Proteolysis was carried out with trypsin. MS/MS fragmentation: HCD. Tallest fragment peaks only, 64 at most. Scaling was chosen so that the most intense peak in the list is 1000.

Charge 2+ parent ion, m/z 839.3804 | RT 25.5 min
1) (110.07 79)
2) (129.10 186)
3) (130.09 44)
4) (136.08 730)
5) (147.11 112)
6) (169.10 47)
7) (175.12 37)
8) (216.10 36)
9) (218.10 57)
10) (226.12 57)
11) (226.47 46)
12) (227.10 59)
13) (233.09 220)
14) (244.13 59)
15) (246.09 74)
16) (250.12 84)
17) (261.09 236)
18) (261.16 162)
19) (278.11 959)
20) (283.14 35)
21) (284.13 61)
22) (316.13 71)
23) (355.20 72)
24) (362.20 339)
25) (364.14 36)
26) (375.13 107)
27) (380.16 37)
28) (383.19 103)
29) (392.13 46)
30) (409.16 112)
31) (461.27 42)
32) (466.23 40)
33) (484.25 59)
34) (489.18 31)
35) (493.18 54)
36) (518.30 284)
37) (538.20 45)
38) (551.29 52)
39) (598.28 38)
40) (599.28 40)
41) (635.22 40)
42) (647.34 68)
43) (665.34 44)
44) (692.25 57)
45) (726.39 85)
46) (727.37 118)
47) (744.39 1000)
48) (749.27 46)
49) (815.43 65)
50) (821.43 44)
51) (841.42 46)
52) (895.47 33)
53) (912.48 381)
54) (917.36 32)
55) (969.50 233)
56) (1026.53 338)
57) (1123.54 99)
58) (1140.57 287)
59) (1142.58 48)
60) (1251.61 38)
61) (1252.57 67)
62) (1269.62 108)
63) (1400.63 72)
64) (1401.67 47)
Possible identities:
1. YNMENGGPAPEGVTNK [almost certain]
Mass error: -0.1 ppm
Matched intensity: 85%
Bonds covered: 14 of 15
Order taken from the database: Y1-N2
Ions assigned: y7 at 744.39, b2 at 278.11, Imm-Y at 136.08, y9 at 912.48, y3 at 362.20, y11 at 1026.53, y12 at 1140.57, y5 at 518.30, b2-NH3 at 261.09, y10 at 969.50, y1-H2O at 129.10, y2 at 261.16, y7-NH3 at 727.37, y1 at 147.11, b3 at 409.16, y13 at 1269.62, internal NME at 375.13, internal PEGV at 383.19, y12-NH3 at 1123.54, a2 at 250.12, internal NM at 246.09, y6 at 647.34, y13-NH3 at 1252.57, y8 at 815.43, internal PEG at 284.13, internal PEGVT at 484.25, y2-NH3 at 244.13, internal PE at 227.10, internal NM-CO at 218.10, internal GPA at 226.12, internal PAPEGV at 551.29, internal PA at 169.10, b3-NH3 at 392.13, b4 at 538.20, y1-NH3 at 130.09, y4 at 461.27, b5-NH3 at 635.22, internal PEGVTN at 598.28, y13-H2O at 1251.61, internal TN at 216.10, internal GGPA at 283.14, internal NMEN at 489.18